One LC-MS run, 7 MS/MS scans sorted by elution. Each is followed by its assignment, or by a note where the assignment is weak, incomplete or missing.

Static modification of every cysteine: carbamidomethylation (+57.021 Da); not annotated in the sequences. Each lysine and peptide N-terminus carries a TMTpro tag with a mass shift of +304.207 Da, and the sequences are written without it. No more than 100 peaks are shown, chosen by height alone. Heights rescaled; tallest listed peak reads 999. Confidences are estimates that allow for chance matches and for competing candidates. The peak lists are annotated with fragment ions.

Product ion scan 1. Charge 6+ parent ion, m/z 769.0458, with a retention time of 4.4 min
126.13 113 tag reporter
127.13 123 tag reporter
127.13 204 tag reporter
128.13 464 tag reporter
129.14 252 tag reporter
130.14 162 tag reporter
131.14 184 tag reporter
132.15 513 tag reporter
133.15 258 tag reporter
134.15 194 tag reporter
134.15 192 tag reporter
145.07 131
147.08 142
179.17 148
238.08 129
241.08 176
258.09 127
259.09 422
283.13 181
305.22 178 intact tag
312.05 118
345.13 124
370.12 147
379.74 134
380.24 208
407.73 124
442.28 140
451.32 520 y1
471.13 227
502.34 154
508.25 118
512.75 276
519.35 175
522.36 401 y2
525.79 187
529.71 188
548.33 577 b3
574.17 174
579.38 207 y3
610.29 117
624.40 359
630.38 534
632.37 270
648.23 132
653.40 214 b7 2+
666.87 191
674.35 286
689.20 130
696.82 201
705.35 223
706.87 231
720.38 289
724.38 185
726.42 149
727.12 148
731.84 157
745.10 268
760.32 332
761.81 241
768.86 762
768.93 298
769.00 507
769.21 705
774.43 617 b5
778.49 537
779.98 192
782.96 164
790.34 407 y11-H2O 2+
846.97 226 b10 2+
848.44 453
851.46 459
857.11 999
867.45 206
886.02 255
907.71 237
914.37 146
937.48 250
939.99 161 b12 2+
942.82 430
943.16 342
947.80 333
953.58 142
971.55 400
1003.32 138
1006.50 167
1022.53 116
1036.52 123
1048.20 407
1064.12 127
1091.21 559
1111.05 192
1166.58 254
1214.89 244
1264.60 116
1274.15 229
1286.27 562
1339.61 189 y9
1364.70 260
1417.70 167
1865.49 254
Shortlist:
1. ATAPEVKEEEGEKEEEEGQEEEEEEDEGAK: 90%
Elemental formula: C168[13C]28H310N38[15N]8O79
Precursor mass error: -1.0 ppm
Backbone bonds with an ion: 9 of 29
Neutral mass: 4608.231 Da

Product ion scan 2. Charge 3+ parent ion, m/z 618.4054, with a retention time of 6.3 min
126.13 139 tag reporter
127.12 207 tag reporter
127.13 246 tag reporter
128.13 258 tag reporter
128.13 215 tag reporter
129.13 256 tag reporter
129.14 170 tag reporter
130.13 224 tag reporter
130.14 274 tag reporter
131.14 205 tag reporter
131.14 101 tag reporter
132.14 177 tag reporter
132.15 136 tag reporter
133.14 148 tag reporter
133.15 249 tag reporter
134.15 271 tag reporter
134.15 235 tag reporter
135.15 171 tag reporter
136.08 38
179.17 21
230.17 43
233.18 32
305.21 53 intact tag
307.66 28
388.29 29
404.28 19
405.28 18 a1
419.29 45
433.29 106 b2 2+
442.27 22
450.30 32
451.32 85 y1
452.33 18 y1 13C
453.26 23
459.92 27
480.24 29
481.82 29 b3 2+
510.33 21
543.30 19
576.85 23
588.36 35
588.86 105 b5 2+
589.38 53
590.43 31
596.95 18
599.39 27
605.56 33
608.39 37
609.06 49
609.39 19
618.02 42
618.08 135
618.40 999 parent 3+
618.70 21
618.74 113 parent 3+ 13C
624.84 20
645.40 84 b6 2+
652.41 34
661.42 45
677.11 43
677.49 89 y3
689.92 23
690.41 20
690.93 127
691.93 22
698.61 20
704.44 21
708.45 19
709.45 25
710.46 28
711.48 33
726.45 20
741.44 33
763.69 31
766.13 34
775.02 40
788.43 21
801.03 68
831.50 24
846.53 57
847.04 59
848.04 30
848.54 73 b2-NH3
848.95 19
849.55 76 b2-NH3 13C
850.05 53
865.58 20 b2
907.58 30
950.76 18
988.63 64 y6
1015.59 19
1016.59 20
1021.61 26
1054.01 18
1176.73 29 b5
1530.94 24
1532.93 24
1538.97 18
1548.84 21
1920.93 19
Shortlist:
1. QKPVDLLK: 99%
Elemental formula: C67[13C]21H152N14[15N]6O21
Precursor mass error: -1.3 ppm
Backbone bonds with an ion: 5 of 7
Neutral mass: 1852.194 Da

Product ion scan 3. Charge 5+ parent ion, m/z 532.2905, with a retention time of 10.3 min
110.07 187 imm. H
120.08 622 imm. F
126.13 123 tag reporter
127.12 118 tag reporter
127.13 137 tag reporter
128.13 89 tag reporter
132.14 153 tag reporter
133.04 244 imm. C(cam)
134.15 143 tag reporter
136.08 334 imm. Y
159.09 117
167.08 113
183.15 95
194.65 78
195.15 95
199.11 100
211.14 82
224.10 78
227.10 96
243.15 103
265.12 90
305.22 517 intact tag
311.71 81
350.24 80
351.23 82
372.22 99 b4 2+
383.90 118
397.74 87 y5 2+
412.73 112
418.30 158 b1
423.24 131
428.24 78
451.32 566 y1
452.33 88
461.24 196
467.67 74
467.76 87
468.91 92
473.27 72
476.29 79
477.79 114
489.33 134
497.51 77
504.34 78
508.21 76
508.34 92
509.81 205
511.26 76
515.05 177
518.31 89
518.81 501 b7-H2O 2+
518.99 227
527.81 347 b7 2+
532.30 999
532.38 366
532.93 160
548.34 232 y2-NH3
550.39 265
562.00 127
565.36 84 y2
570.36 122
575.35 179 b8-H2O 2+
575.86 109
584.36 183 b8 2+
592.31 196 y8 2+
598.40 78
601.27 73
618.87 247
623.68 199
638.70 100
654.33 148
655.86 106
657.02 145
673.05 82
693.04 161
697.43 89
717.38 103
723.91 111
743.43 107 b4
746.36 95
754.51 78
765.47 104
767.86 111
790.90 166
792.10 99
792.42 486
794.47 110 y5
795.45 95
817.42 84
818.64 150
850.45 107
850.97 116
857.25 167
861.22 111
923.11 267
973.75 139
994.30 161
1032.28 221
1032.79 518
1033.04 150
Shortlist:
1. ITHSPLTICFPEYTGANK: 99%
Elemental formula: C108[13C]14H191N25[15N]4O34S
Precursor mass error: -0.7 ppm
Backbone bonds with an ion: 8 of 17
Neutral mass: 2656.416 Da

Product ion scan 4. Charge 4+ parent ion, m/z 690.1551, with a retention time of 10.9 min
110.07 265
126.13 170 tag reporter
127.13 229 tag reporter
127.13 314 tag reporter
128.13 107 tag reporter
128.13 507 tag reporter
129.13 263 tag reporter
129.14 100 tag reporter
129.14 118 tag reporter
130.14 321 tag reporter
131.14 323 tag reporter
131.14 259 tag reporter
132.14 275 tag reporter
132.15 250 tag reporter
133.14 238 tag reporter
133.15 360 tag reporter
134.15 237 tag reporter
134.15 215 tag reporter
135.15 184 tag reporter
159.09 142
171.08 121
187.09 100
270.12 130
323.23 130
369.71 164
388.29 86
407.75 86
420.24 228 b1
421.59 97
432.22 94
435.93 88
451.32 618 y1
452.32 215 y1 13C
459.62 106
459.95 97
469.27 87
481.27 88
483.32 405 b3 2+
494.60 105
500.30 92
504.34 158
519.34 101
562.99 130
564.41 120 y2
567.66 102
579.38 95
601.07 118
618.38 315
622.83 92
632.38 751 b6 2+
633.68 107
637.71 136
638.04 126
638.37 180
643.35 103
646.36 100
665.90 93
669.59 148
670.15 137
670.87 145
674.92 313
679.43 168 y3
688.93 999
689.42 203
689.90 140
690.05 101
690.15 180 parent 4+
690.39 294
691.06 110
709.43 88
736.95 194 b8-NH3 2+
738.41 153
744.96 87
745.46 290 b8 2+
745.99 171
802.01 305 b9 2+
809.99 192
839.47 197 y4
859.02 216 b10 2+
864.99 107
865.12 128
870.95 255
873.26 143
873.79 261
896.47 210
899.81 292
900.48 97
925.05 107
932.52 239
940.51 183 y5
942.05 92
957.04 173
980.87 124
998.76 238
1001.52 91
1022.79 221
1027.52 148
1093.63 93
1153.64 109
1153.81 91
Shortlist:
1. DLKPSNLLLNTTCDLK: 80%
2. DLKPSNLLINTTCDLK: 15%
These differ only by I and L, which have the same mass.
Neutral mass: 2756.591 Da

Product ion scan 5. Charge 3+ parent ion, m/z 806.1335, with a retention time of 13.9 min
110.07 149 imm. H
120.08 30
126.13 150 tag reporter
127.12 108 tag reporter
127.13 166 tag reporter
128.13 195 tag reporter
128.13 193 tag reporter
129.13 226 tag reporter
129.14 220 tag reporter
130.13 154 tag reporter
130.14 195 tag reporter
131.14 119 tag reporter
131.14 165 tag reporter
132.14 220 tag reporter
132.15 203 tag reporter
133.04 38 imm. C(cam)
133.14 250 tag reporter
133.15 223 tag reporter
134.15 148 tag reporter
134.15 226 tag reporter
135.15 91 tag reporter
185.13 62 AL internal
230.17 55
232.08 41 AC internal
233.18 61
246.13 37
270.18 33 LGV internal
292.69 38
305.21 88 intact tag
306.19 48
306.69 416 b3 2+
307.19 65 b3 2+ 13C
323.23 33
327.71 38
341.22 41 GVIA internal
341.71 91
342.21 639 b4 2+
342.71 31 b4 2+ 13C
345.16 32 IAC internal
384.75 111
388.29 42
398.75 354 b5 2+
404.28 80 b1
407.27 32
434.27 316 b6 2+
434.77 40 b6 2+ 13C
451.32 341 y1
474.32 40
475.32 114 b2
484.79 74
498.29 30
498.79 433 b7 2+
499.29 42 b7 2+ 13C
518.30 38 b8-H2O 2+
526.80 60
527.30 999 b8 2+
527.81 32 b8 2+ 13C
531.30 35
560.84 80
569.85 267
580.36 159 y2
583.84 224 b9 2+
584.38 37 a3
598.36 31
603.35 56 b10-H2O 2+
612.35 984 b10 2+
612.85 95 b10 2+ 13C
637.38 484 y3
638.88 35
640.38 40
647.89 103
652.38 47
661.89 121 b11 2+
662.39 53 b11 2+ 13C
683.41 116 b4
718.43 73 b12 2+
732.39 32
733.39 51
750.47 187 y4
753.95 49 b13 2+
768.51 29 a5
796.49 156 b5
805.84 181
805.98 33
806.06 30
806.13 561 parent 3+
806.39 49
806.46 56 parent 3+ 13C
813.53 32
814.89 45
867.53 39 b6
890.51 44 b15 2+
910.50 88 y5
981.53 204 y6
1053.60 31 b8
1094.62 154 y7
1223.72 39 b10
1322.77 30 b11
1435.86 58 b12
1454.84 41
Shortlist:
1. VAHALAEGLGVIACIGEK: 99%
Elemental formula: C95[13C]14H184N24[15N]4O30S
Precursor mass error: -0.8 ppm
Backbone bonds with an ion: 17 of 17
Neutral mass: 2415.379 Da

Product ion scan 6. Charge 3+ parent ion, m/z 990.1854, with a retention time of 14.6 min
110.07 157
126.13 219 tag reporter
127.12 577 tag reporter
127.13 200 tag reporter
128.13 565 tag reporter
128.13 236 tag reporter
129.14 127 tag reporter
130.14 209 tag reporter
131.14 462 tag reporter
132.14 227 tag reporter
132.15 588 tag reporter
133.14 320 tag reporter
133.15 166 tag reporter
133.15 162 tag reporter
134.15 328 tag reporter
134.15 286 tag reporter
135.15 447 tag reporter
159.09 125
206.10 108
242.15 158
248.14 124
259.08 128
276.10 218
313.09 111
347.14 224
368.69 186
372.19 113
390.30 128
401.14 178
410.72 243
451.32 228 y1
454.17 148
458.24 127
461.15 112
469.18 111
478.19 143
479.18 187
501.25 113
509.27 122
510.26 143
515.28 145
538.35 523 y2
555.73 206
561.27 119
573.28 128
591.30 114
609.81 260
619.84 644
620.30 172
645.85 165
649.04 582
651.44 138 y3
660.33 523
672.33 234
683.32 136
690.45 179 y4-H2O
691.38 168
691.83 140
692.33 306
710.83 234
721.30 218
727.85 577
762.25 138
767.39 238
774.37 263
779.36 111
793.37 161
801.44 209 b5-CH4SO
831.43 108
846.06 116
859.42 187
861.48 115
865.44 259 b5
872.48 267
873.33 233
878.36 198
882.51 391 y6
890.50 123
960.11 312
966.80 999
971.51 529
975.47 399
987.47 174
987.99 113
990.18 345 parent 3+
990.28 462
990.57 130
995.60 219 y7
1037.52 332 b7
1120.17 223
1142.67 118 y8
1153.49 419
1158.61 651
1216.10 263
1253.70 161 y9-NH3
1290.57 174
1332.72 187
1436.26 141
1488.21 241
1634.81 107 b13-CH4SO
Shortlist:
1. VAM[Oxidation]QDATAQM[Oxidation]AMLQFISSGLSK: 90%
Elemental formula: C115[13C]14H216N28[15N]4O40S3
Precursor mass error: -0.7 ppm
Backbone bonds with an ion: 8 of 21
Neutral mass: 2967.534 Da

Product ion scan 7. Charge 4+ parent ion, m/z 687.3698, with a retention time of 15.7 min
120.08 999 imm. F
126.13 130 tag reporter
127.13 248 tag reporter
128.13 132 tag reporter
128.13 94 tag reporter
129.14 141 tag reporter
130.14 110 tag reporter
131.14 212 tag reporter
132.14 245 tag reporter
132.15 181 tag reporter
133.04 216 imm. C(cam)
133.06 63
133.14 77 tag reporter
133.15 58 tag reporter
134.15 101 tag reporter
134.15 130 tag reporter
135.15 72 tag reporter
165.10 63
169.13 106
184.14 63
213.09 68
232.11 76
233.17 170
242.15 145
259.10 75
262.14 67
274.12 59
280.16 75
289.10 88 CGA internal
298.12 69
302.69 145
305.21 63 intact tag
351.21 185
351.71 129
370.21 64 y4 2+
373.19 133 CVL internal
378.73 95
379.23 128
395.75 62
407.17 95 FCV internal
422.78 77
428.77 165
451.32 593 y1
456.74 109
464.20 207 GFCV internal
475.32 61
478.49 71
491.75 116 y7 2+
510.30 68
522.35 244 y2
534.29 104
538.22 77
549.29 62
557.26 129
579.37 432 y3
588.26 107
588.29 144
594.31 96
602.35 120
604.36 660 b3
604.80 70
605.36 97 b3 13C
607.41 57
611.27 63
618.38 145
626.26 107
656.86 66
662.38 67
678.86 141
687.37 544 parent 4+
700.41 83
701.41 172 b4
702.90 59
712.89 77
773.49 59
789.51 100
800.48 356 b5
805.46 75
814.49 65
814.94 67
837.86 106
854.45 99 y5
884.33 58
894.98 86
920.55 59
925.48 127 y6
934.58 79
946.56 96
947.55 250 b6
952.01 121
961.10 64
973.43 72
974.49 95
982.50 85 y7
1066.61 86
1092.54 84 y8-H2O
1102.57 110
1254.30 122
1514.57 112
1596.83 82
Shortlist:
1. LADPVFIGFCVLQGADCGAK: 99%
Elemental formula: C111[13C]14H198N26[15N]4O34S2
Precursor mass error: +0.8 ppm
Backbone bonds with an ion: 11 of 19
Neutral mass: 2745.450 Da

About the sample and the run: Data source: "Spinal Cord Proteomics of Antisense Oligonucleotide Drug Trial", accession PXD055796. The sample was sourced from Homo sapiens. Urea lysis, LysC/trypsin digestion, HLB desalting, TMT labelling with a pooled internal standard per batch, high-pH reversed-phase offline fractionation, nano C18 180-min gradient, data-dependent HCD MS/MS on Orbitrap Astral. The protein sample was treated with trypsin for digestion. Setup: Orbitrap Astral, HCD.